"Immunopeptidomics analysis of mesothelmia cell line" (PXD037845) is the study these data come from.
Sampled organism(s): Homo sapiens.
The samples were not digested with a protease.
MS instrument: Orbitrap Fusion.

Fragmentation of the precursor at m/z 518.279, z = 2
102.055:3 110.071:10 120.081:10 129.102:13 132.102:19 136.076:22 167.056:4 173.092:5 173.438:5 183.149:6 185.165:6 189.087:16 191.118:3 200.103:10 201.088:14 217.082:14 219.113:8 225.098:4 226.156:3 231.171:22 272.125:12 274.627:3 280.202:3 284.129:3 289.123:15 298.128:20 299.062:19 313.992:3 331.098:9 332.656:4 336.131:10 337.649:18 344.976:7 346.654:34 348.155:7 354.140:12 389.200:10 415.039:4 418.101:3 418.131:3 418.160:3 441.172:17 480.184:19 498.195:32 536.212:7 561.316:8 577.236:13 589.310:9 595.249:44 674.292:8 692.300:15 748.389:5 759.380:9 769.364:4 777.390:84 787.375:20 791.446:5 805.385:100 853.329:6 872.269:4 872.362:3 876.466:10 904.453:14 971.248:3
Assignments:
| m/z | ion |
|---|---|
| 132.102 | y1 +I |
| 231.171 | y2 +V |
| 217.082 | b2 +SE |
| 354.140 | b3 +H |
| 441.172 | b4 +S |
| 498.195 | b5 +G |
| 595.249 | b6 +P |
| 298.128 | b6^2+ |
| 692.300 | b7 +P |
| 346.654 | b7^2+ |
| 805.385 | b8 +I |
| 904.453 | b9 +V |
| 336.131 | b3-H2O |
| 480.184 | b5-H2O |
| 577.236 | b6-H2O |
| 289.123 | b6-H2O^2+ |
| 674.292 | b7-H2O |
| 337.649 | b7-H2O^2+ |
| 787.375 | b8-H2O |
| 189.087 | a2 |
| 777.390 | a8 |
| 225.098 | int. HS |
| 102.055 | imm. E |
| 110.071 | imm. H |
Best match: SEHSGPPIVI
Probability: 99%
Modifications: none
Matched intensity: 67%
Cleavages seen: 8 of 9
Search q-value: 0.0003
Source protein: Uncharacterized protein C15orf39 (C15orf39, Q6ZRI6)
Residues: 455-464
Species: Homo sapiens
Observed mass: 1034.543 Da
Order taken from the database: S1-E2